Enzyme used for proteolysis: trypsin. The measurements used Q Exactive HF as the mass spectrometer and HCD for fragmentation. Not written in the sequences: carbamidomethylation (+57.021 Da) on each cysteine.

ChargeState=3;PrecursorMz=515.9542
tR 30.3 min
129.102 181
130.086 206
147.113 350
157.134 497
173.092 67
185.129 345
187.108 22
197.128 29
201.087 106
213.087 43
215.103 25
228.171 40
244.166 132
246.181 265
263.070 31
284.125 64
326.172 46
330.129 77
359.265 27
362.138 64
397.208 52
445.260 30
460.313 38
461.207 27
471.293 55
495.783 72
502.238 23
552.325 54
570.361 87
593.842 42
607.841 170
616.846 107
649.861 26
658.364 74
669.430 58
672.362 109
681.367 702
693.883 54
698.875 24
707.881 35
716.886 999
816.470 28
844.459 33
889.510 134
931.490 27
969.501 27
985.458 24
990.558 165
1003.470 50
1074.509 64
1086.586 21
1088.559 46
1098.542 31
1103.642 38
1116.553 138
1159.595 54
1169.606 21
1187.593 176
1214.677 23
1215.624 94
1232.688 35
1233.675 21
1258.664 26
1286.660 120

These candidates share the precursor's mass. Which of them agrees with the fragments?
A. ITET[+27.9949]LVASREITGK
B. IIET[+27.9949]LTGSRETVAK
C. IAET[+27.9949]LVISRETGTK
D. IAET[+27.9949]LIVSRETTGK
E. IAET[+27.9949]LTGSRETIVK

E - IAET[+27.9949]LTGSRETIVK.

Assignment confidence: probable
Peaks accounted for:
129.102,y1-H2O
130.086,y1-NH3
147.113,y1
157.134,a2
173.092,internal AE-CO
185.129,b2
201.087,internal AE
228.171,y2-H2O
246.181,y2
330.129,internal AET[+27.9949]
359.265,y3
445.260,y8(2+)
460.313,y4
495.783,y9(2+)
552.325,y10(2+)
607.841,y11-H2O(2+)
616.846,y11(2+)
672.362,y12-H2O(2+)
681.367,y12(2+)
707.881,y13-H2O(2+)
716.886,y13(2+)
889.510,y8
990.558,y9
1103.642,y10
1159.595,a11
1187.593,b11
1214.677,y11-H2O
1232.688,y11